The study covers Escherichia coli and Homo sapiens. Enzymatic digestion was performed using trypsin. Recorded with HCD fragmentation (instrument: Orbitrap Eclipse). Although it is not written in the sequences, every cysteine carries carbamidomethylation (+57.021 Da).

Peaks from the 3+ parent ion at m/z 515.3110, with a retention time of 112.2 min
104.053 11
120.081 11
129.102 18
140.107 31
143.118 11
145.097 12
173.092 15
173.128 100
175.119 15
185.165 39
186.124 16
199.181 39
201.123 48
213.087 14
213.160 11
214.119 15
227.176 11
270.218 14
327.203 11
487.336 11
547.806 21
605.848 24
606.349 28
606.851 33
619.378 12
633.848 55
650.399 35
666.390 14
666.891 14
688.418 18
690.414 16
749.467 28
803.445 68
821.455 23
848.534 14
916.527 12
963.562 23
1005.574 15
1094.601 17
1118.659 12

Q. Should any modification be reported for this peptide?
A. Yes. To be listed: propionylation on K6.

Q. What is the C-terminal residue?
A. Lysine, written K.

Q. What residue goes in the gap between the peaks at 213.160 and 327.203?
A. Gap of 114.043 observed, consistent with residue mass 114.043 for asparagine (N).

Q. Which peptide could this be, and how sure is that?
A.
* LVNVLK[+56.0262]MAASSVKK (confidence 0.90)

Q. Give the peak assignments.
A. immonium M at 104.053 | y1-H2O at 129.102 | a2 at 185.165 | b2 at 213.160 | b3 at 327.203 | y6 at 619.378 | y12^2 at 666.390 | y12^2 isotope at 666.891 | y7 at 690.414 | y8-H2O at 803.445 | y8 at 821.455 | y9 at 1005.574 | y10 at 1118.659

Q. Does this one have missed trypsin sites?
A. The sequence shows 1: after K13.

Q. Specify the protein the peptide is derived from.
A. Myb-binding protein 1A (MYBBP1A, Q9BQG0, Homo sapiens), residues 247 to 260.